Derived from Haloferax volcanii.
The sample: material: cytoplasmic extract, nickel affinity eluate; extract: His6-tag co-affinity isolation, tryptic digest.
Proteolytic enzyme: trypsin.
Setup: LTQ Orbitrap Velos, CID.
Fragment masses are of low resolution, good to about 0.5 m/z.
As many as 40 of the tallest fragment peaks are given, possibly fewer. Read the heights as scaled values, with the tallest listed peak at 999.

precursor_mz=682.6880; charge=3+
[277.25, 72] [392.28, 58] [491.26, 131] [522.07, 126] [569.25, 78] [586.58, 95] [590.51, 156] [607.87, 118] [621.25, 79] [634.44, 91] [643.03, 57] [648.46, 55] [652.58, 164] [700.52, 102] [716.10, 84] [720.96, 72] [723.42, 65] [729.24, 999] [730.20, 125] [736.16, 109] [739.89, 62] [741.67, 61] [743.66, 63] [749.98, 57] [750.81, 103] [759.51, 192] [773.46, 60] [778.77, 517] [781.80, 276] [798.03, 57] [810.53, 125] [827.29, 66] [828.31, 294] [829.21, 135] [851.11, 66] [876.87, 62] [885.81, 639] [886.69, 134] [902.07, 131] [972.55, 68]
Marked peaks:
y9^2+	522.07
y10^2+	586.58
y11^2+	643.03
y12^2+	700.52
y13^2+	729.24
y14^2+	778.77
y15^2+	828.31
y16^2+	885.81
b2	277.25
b3	392.28
b4	491.26
b5	590.51
Likeliest peptide: LYDVVGDLEPERESVVAR
Assignment confidence: 0.99
Chemical formula: C89H144N24O31; Calculated mass: 2045.0429 Da; Error: -0.4 ppm; Share of listed intensity explained: 54%; Cleavages seen: 8 of 17; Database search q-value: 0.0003; Stretches of unproven order: L1-Y2, P10-R18